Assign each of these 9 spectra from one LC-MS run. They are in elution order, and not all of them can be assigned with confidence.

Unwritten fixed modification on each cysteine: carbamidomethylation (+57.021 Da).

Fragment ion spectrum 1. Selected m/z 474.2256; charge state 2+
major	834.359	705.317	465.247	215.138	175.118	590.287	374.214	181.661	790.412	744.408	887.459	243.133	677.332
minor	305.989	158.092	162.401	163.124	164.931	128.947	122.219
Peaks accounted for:
175.118  y1 +R
374.214  y3 +AQ
590.287  y5 +TD
705.317  y6 +D
834.359  y7 +E
243.133  b2 +IE
158.092  y1-NH3
215.138  a2
Possible identities:
1) IEDTDAQR, probability 0.99
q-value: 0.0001

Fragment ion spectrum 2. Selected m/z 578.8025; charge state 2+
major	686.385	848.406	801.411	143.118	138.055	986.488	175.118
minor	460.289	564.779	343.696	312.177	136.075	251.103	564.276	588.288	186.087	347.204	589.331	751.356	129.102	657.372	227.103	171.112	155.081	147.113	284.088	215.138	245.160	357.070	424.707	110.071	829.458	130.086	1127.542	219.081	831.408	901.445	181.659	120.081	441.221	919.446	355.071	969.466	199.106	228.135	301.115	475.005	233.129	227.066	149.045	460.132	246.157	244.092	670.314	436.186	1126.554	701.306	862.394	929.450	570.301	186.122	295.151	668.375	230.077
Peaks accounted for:
175.118  y1 +R
246.157  y2 +A
347.204  y3 +T
460.289  y4 +L
589.331  y5 +E
686.385  y6 +P
343.696  y6^2
801.411  y7 +D
986.488  y9 +GQ
171.112  b2 +GL
228.135  b3 +G
668.375  y6-H2O
969.466  y9-NH3
143.118  a2
186.087  GQ internal
199.106  PE-CO internal
215.138  LT internal
227.103  PE internal
244.092  QD internal
301.115  GQD internal
Possible identities:
1) GLGQDPELTAR, probability 0.99
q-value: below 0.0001

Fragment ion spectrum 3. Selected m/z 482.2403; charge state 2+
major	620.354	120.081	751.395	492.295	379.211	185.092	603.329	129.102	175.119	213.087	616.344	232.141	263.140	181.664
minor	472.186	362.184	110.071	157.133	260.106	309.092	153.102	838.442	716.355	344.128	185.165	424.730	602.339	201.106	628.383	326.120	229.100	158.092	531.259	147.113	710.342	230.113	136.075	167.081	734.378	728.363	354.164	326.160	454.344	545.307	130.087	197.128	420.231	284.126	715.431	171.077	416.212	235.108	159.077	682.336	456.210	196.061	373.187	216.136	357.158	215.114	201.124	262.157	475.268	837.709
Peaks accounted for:
175.119  y1 +R
232.141  y2 +G
379.211  y3 +F
492.295  y4 +I
620.354  y5 +Q
751.395  y6 +M
424.730  y7^2 +P
213.087  b2 +DP
344.128  b3 +M
472.186  b4 +Q
158.092  y1-NH3
215.114  y2-NH3
362.184  y3-NH3
475.268  y4-NH3
603.329  y5-NH3
416.212  y7-NH3^2
326.120  b3-H2O
185.092  a2
201.106  PM-CO internal
229.100  PM internal
260.106  MQ internal
357.158  PMQ internal
120.081  immonium F
Possible identities:
1) DPMQIFGR, probability 0.99
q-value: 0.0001

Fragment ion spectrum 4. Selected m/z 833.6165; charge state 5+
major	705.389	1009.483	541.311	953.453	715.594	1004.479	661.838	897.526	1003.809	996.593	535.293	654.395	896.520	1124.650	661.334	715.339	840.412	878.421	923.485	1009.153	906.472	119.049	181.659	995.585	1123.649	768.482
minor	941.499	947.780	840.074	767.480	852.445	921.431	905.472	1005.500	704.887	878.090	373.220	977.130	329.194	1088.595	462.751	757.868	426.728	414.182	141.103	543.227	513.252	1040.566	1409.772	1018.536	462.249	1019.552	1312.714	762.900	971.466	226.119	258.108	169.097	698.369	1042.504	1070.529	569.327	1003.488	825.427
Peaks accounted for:
329.194  y3 +PGR
535.293  y10^2
661.334  y12^2 +HD
971.466  y18^2
1009.153  y28^3
569.327  b6
698.369  b7 +E
941.499  b10 +ATA
1040.566  b11 +V
825.427  y7-NH3
462.751  y8-NH3^2
878.421  y16-H2O^2
852.445  b9-H2O
923.485  b10-H2O
661.838  y12^2+i
Possible identities:
1) TPVSLAEATAVVPAPENGFNTRPAEAHDHDGAVVEREPGR, probability 0.60
Likely co-fragmented peptide: AADPGMQVEILPAPTR (2+), giving b3 258.108, y3 373.220, y5 541.311, b6 543.227, y6 654.395, y7 767.480, y8 896.520, y9 995.585, y10 1123.649

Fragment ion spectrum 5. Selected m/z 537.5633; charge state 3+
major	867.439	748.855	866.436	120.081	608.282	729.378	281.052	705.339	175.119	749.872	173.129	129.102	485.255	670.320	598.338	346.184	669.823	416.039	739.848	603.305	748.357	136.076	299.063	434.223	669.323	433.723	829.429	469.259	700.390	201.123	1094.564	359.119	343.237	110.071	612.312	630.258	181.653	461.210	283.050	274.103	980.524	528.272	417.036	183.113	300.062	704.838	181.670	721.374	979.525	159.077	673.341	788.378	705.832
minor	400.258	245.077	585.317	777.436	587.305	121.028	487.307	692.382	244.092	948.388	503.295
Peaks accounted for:
175.119  y1 +R
469.259  y3 +FF
673.341  y5 +GF
788.378  y6 +D
948.388  y7 +C
129.102  a2
120.081  immonium F
Possible identities:
1) GVSSCATCDGFFFR, probability 0.90
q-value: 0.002

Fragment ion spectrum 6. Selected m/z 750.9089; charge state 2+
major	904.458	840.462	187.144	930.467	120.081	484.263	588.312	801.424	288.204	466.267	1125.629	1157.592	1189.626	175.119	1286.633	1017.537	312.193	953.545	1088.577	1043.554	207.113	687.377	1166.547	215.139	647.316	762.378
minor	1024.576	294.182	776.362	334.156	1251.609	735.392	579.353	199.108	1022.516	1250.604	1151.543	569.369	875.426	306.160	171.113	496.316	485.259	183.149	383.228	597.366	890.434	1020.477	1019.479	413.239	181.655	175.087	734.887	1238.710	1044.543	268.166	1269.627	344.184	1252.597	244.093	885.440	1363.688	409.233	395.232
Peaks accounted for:
175.119  y1 +R
904.458  y8
1017.537  y9 +L
1088.577  y10 +A
1189.626  y11 +T
199.108  b2 +TP
312.193  b3 +I
413.239  b4 +T
597.366  b6 +AL
840.462  y8-CH4SO
953.545  y9-CH4SO
1024.576  y10-CH4SO
1125.629  y11-CH4SO
1238.710  y12-CH4SO
294.182  b3-H2O
395.232  b4-H2O
466.267  b5-H2O
579.353  b6-H2O
171.113  a2
569.369  a6
383.228  PITA internal
496.316  PITAL internal
Possible identities:
1) TPITALPTELAAM[+15.9949]R, probability 0.90
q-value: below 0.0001
Likely co-fragmented peptide: TLENLENVANDIR (2+), giving b2 215.139, y2 288.204, b3 344.184, y5 588.312, y6 687.377, y7 801.424, y8 930.467, y9 1043.554, y10 1157.592, y11 1286.633

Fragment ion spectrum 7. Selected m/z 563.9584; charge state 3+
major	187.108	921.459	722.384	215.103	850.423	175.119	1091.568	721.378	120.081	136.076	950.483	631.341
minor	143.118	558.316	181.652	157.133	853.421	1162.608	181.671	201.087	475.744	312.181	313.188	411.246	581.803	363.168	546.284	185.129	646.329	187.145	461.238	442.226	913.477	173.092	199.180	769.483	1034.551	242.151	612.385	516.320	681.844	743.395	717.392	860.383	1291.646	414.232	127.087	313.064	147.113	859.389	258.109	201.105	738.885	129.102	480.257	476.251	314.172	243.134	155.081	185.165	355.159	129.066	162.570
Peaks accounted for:
175.119  y1 +R
312.181  y2 +H
411.246  y3 +V
558.316  y4 +F
721.378  y5 +Y
850.423  y6 +E
921.459  y7 +A
461.238  y7^2
1034.551  y8 +L
1091.568  y9 +G
546.284  y9^2
1162.608  y10 +A
581.803  y10^2
1291.646  y11 +E
646.329  y11^2
681.844  y12^2 +A
215.103  b2 +DV
187.108  a2
129.066  AG internal
157.133  LA-CO internal
173.092  AE-CO internal
185.129  LA internal
201.087  AE internal
242.151  AGL internal
258.109  EAG internal
313.188  AGLA internal
314.172  LAE internal
120.081  immonium F
136.076  immonium Y
Possible identities:
1) DVLAEAGLAEYFVHR, probability 0.99
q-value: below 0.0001

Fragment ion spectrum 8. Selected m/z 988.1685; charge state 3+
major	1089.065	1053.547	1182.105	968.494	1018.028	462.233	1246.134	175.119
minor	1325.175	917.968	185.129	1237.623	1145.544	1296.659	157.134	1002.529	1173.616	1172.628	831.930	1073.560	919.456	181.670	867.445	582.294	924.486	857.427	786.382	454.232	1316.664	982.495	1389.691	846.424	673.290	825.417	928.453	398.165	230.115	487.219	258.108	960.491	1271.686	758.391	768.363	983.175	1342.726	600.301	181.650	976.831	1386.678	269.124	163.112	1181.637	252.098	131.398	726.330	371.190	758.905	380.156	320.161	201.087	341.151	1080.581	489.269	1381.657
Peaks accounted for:
175.119  y1 +R
462.233  y4 +ATD
919.456  y9
1145.544  y11 +PE
758.391  y14^2 +ITR
831.930  y15^2 +F
867.445  y16^2 +A
917.968  y17^2 +T
968.494  y18^2 +T
1018.028  y19^2 +V
1053.547  y20^2 +A
1089.065  y21^2 +A
1182.105  y22^2 +W
1246.134  y23^2 +Q
1296.659  y24^2 +T
1325.175  y25^2 +G
1389.691  y26^2 +E
185.129  b2 +LA
371.190  b4 +EG
600.301  b6 +TQ
786.382  b7 +W
928.453  b9 +AA
1237.623  y23-NH3^2
1316.664  y25-NH3^2
454.232  b5-H2O
582.294  b6-H2O
768.363  b7-H2O
157.134  a2
982.495  p-NH3^3
201.087  AE internal
230.115  TQ internal
258.108  AEG internal
320.161  TAF internal
Possible identities:
1) LAEGTQWAAVTTAFITRPEASLADATDR, probability 0.99
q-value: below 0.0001

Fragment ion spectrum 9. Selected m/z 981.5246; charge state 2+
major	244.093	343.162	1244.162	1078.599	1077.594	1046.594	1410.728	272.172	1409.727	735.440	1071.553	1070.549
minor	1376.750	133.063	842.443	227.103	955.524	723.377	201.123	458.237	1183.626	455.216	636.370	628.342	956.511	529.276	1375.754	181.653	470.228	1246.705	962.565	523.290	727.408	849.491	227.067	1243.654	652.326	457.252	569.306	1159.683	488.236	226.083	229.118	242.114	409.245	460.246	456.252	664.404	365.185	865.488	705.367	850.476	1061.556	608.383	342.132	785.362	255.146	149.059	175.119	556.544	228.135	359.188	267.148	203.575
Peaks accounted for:
365.185  y3 +MSK
652.326  y6 +SSI
723.377  y7 +A
1046.594  y10 +PLI
1159.683  y11 +L
1246.705  y12 +S
1375.754  y13 +E
229.118  b2 +DI
488.236  b5 +TGT
705.367  y7-H2O
470.228  b5-H2O
785.362  b8-H2O
201.123  a2
1376.750  y13+i
Possible identities:
1) DITGTVESLPLIASSIMSK, probability 0.99
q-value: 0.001

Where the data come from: Biological source: Mycobacterium tuberculosis H37Rv. The digestion used trypsin. The instrument was Orbitrap Eclipse.